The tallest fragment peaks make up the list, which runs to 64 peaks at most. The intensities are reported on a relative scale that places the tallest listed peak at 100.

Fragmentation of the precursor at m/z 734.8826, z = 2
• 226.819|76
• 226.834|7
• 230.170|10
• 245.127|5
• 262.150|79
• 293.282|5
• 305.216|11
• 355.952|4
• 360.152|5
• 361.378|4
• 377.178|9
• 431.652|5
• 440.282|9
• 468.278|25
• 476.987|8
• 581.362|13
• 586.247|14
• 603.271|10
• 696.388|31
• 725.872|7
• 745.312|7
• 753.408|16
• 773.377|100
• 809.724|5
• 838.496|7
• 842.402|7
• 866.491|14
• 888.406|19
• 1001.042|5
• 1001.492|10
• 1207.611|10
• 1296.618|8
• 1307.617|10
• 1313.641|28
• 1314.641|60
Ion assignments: 262.150 [y2], 377.178 [y3], 603.271 [y5], 773.377 [y7], 888.406 [y8], 1001.492 [y9], 468.278 [b1], 581.362 [b2], 696.388 [b3], 753.408 [b4], 866.491 [b5], 1207.611 [b8], 245.127 [y2-NH3], 360.152 [y3-NH3], 586.247 [y5-NH3], 440.282 [a1], 838.496 [a5], 725.872 [precursor-H2O++], 305.216 [tag ion]
Peptide call: (+304.21)-YLN(+0.98)GIPEDSR [0.99]
Elemental formula: C58[13C]7H102N14[15N]2O22
Bond coverage: 7 of 9
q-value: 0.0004
Precursor neutral mass: 1467.751 Da
Order taken from the database: P6-E7, S9-R10

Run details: Digestion enzyme: trypsin. MS instrument: Orbitrap Fusion Lumos.